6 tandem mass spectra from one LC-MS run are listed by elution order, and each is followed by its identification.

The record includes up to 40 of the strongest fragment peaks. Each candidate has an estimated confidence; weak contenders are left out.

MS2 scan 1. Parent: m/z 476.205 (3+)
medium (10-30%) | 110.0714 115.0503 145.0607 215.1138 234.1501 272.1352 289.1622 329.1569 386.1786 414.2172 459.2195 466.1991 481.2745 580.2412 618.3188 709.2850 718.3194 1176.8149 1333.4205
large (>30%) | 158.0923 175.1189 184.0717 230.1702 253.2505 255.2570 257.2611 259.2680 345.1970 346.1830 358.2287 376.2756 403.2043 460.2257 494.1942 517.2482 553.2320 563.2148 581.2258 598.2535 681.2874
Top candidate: [+229.1629]-DC[+45.9877]SQGGSGGGGGGR
P(correct): 90%
Assigned peaks:
ion	m/z
y7	517.2482
y6	460.2257
b1	345.1970
b2	494.1942
y5	403.2043
whole tag	230.1702
b3	581.2258
a3	553.2320
y1-NH3	158.0923
b3-H2O	563.2148
y4	346.1830
a4	681.2874
y1	175.1189
a2	466.1991
internal-GG	115.0503
b4	709.2850
y3	289.1622
internal-GS	145.0607
y5-NH3	386.1786
y2-NH3	215.1138
y10	718.3194
y4-NH3	329.1569
y3-NH3	272.1352

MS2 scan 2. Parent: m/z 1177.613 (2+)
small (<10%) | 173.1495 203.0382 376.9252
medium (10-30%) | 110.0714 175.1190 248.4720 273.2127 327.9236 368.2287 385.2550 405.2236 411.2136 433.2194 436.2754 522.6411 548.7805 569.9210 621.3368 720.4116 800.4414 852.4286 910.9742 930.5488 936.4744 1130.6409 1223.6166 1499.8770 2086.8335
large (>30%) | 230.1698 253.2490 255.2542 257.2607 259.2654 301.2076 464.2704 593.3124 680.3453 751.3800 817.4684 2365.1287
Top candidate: (tmt)-AYESATTAAEAELPPTHPIR
P(correct): 99%
Assigned peaks:
ion	m/z
b1	301.2076
whole tag	230.1698
b3	593.3124
b2	464.2704
b4	680.3453
y7	817.4684
b5	751.3800
a1	273.2127
internal-PPTH	433.2194
y3	385.2550
y10	1130.6409
a2	436.2754
b6	852.4286
y8	930.5488
imm. H	110.0714
y7-NH3	800.4414
y6	720.4116
y1	175.1190
y11-H2O^2+	621.3368
y3-NH3	368.2287

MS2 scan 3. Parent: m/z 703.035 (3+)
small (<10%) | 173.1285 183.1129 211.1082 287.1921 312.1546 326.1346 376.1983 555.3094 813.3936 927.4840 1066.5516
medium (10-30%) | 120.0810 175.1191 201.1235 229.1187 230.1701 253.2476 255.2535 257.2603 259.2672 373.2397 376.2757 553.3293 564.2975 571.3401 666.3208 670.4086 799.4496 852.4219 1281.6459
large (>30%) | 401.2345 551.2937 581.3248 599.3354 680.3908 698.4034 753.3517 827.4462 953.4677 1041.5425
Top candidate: (tmt)-GNPTVEVDITVSDGTFAR
P(correct): 99%
Assigned peaks:
ion	m/z
b4-H2O	581.3248
y5	551.2937
b6	827.4462
b2	401.2345
b4	599.3354
b5	698.4034
b8	1041.5425
y7	753.3517
y9	953.4677
b5-H2O	680.3908
whole tag	230.1701
y1	175.1191
a5	670.4086
internal-TV	201.1235
y8	852.4219
internal-VE	229.1187
imm. F	120.0810
a2	373.2397
a6	799.4496
y6	666.3208
a4	571.3401
internal-TV-CO	173.1285
internal-TV-H2O	183.1129
y10	1066.5516
y3-NH3	376.1983
b1	287.1921
internal-VE-H2O	211.1082

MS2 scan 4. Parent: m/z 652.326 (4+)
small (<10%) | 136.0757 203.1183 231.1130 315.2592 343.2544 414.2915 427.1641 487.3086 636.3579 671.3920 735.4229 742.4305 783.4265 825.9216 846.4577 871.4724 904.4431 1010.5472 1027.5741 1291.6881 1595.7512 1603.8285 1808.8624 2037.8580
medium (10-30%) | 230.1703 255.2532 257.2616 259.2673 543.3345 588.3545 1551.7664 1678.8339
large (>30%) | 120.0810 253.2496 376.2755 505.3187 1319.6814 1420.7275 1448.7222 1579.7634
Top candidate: (tmt)-LAEQAERYEEM(ox)VEFMEK(tmt)
P(correct): 90%
Runners-up: (tmt)-LAEQAERYEEMVEFM(ox)EK(tmt) (10%)
Localization is not certain.
Assigned peaks (first sequence):
ion	m/z
b10	1448.7222
a10	1420.7275
y2	505.3187
y1	376.2755
b9	1319.6814
imm. F	120.0810
whole tag	230.1703
b3	543.3345
b1	343.2544
b11	1595.7512
y2-H2O	487.3086
a9	1291.6881
y3	636.3579
b7	1027.5741
b7-NH3	1010.5472
imm. Y	136.0757
b4	671.3920
b2	414.2915
a1	315.2592
y4	783.4265
b5	742.4305
b6	871.4724

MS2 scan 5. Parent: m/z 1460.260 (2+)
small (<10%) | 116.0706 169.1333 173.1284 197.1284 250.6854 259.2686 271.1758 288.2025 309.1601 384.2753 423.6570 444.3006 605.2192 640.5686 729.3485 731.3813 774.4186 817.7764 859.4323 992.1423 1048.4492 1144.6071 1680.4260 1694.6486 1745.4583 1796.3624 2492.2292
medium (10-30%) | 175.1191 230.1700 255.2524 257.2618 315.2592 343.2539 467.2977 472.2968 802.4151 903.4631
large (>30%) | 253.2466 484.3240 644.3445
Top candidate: (tmt)-LEGDSATIQVYEETAGLTVNDPVLR
P(correct): 90%
Assigned peaks:
ion	m/z
y4	484.3240
b4	644.3445
whole tag	230.1700
y1	175.1191
b1	343.2539
b7	903.4631
b2	472.2968
b6	802.4151
a1	315.2592
y4-NH3	467.2977
b9	1144.6071
internal-PV	197.1284
internal-PV-CO	169.1333
a6	774.4186
b5	731.3813
y2-NH3	271.1758
a2	444.3006
y2	288.2025

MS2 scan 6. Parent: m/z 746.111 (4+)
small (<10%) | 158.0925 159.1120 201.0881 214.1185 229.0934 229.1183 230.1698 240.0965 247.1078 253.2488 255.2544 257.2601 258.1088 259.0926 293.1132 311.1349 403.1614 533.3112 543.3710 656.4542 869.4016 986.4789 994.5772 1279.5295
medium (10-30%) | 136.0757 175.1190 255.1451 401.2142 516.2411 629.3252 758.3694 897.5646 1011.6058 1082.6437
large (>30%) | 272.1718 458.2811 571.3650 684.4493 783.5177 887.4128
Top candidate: [+229.1629]-IDILVNNAAEQYEC[+45.9877]GSVEEIDEPR
P(correct): 90%
Assigned peaks:
ion	m/z
b4	684.4493
y2	272.1718
b3	571.3650
b2	458.2811
b5	783.5177
y7	887.4128
b8	1082.6437
y3	401.2142
y6	758.3694
y2-NH3	255.1451
imm. Y	136.0757
y1	175.1190
b7	1011.6058
y5	629.3252
y4	516.2411
b6	897.5646
y8	986.4789
internal-NN	229.0934
whole tag	230.1698
internal-AE	201.0881
internal-YE	293.1132
internal-EQ-H2O	240.0965
internal-VN	214.1185
a4	656.4542
y1-NH3	158.0925
internal-DI	229.1183
internal-EQ	258.1088
y11	1279.5295
a3	543.3710
internal-EE	259.0926
y7-H2O	869.4016
b7-NH3	994.5772

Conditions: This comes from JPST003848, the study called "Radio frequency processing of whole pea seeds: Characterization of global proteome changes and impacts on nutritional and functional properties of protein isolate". Organism of origin: Lathyrus oleraceus subsp. oleraceus. The sample: material: seed protein isolate. Proteins were proteolysed with trypsin. Recorded on Q Exactive.